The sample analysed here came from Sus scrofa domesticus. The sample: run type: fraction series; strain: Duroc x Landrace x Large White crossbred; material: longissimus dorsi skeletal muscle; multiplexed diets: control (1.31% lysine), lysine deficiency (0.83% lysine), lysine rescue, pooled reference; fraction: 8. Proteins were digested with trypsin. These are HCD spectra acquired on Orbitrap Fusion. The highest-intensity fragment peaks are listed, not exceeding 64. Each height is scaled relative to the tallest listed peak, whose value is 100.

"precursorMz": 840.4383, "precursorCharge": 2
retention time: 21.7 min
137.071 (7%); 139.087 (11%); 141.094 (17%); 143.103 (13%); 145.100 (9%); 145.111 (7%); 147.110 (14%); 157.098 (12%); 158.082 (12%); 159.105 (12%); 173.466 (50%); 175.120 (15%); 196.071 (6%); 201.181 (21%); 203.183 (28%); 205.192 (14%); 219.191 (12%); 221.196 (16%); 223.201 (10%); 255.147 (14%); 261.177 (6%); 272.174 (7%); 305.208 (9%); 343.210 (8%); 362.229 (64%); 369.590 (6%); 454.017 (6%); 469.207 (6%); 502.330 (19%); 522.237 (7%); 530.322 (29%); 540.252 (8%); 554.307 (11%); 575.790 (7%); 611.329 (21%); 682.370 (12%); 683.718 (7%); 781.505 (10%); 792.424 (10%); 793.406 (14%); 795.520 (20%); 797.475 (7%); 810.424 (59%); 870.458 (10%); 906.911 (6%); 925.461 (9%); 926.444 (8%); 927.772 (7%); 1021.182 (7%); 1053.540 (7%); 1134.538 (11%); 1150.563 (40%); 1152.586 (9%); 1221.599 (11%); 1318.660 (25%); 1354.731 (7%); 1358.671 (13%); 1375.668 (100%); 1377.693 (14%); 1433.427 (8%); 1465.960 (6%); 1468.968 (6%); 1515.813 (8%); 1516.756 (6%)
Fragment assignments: 175.120 is y1, 255.147 is y2-NH3, 272.174 is y2, 343.210 is y3, 362.229 is b1, 469.207 is int PQDQ, 502.330 is a3, 530.322 is b3, 554.307 is y6, 575.790 is y12²⁺, 611.329 is y7, 682.370 is y8, 793.406 is y9-NH3, 810.424 is y9, 870.458 is b6, 925.461 is y10, 1150.563 is y12, 1221.599 is y13, 1318.660 is y14
Matches: {"(itraq8)-GPAPQDQAGPGGAPR": 0.99}
Elemental formula: C64[13C]7H114N23[15N]O23
Monoisotopic mass: 1678.8694 Da
Precursor mass error: -4.4 ppm
Share of listed intensity explained: 39%
Precursor neutral mass: 1678.862 Da
Residues the ladder does not order: P4-Q5, P10-G12